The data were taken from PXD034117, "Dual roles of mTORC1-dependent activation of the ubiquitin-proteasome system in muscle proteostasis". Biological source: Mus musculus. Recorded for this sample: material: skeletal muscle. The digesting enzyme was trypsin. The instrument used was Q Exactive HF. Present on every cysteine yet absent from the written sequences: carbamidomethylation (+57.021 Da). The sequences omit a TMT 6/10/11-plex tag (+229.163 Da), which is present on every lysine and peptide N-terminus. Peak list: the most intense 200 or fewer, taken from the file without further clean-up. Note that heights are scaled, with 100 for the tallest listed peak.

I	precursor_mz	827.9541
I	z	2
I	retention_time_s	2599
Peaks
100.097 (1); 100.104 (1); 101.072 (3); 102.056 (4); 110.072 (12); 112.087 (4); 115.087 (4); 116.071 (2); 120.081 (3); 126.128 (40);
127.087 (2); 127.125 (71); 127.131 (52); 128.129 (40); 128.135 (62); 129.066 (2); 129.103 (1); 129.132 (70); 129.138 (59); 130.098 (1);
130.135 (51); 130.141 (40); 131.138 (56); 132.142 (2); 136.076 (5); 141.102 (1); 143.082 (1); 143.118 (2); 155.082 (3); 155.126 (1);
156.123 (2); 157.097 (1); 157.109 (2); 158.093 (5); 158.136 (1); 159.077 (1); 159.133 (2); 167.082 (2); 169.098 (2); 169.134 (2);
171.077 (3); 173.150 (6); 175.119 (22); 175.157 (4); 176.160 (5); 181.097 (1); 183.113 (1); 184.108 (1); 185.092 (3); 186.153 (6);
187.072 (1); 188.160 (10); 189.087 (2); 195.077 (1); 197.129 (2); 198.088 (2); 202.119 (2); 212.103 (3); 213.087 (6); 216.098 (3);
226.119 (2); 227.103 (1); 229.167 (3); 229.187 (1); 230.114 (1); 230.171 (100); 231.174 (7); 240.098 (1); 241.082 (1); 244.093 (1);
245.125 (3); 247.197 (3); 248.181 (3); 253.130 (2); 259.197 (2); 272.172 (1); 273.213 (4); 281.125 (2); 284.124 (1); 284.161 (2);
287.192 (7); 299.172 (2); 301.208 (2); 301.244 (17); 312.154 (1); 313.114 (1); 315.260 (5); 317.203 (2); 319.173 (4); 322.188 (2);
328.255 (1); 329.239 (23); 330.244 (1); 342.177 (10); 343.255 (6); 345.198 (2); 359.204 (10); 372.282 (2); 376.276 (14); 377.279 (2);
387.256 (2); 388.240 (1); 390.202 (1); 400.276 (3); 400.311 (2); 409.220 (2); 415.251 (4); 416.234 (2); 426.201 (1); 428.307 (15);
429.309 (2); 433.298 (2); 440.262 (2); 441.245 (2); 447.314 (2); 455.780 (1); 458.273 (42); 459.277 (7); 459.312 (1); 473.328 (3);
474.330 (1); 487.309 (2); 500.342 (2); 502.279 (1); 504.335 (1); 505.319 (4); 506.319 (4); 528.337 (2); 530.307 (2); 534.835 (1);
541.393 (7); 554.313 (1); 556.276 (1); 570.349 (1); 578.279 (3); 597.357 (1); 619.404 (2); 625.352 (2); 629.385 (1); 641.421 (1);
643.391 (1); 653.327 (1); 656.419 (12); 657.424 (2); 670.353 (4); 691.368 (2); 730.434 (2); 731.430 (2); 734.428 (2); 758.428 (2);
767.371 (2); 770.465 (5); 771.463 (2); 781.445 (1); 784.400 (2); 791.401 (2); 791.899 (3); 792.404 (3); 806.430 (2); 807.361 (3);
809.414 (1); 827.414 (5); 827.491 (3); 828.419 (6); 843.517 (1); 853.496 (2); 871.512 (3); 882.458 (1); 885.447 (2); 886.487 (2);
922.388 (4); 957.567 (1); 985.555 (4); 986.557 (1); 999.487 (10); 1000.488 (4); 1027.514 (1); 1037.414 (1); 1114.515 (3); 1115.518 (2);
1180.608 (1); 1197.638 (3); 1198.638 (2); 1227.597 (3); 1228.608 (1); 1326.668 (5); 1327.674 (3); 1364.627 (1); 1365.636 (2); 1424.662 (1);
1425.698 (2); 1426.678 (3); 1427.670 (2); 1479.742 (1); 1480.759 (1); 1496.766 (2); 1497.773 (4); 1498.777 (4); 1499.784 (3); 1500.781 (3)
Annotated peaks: y1 (175.119) | y3 (359.204) | y4 (458.273) | y6 (670.353) | y7 (784.400) | y8 (885.447) | y9 (999.487) | y10 (1114.515) | y11 (1227.597) | y12 (1326.668) | b1 (329.239) | b2 (428.307) | b3 (541.393) | b4 (656.419) | b5 (770.465) | b6 (871.512) | b7 (985.555) | b9 (1197.638) | y1-H2O (157.109) | y1-NH3 (158.093) | y2-NH3 (245.125) | y3-NH3 (342.177) | y4-H2O (440.262) | y4-NH3 (441.245) | y5-NH3 (556.276) | y6-NH3 (653.327) | y7-NH3 (767.371) | b6-H2O (853.496) | b9-NH3 (1180.608) | a1 (301.244) | a2 (400.311) | a6 (843.517) | int VPS (284.161) | int PDV (312.154) | int NPDV (426.201) | R-NH3 immonium (112.087) | tag ion (230.171) | reporter ion (126.128) | reporter ion (127.125) | reporter ion (127.131) | reporter ion (128.129) | reporter ion (128.135) | reporter ion (129.132) | reporter ion (129.138) | reporter ion (130.135) | reporter ion (130.141) | reporter ion (131.138) | reporter ion 13C (132.142) | tag ion 13C (231.174) | b1 13C (330.244) | b2 13C (429.309) | y4 13C (459.277) | b4 13C (657.424) | b5 13C (771.463) | b7 13C (986.557) | y9 13C (1000.488) | y10 13C (1115.518) | b9 13C (1198.638) | y11 13C (1228.608) | y12 13C (1327.674)
Peptide matches:
  VVIDNTNPDVPSR (99%)
Modified residues: only the fixed ones; Calculated mass: 1653.8889 Da; Mass error: +2.9 ppm; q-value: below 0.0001; Protein match: Bifunctional polynucleotide phosphatase/kinase (Pnkp, Q9JLV6); Organism: Mus musculus; Precursor neutral mass: 1653.894 Da; Residues whose order the peaks leave open: P8-D9, P11-S12